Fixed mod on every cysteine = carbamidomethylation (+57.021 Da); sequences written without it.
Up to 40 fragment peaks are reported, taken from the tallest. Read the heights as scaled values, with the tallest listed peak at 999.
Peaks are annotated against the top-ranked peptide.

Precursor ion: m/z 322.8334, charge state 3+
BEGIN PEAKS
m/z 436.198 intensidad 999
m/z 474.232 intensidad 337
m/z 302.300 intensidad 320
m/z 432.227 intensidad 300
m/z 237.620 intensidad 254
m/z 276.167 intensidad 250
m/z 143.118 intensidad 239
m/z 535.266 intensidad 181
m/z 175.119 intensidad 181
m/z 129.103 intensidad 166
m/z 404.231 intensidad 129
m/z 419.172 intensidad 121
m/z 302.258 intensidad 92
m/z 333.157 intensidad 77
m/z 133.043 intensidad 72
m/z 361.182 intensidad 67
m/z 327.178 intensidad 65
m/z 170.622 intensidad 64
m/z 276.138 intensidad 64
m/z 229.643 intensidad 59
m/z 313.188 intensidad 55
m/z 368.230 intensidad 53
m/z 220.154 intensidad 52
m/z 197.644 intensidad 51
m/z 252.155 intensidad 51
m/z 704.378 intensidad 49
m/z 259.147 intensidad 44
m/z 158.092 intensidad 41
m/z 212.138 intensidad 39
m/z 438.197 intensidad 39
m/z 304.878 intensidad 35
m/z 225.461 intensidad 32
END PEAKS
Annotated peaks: 133.04 (imm(C(cam))), 158.09 (y1-NH3), 175.12 (y1), 212.14 (b2-CH4SO), 276.14 (b2), 276.17 (y2), 333.16 (b3), 368.23 (b4-CH4SO), 404.23 (a4), 419.17 (y3-NH3), 432.23 (b4), 436.20 (y3), 535.27 (y4)
Top hit: M[Oxidation]KGVVCTR
Est. probability: 99%
Mods: oxidation on M1 | Elemental formula: C38H71N13O12S2 | Explained intensity: 55% | Source protein: Myelin P2 protein (PMP2, P02689) | Neutral mass: 965.478 Da

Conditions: Species sampled: Homo sapiens. Sample conditions: material: sural nerve. The protein sample was treated with trypsin for digestion. Tandem mass spectra were obtained on Q Exactive HF by means of HCD fragmentation.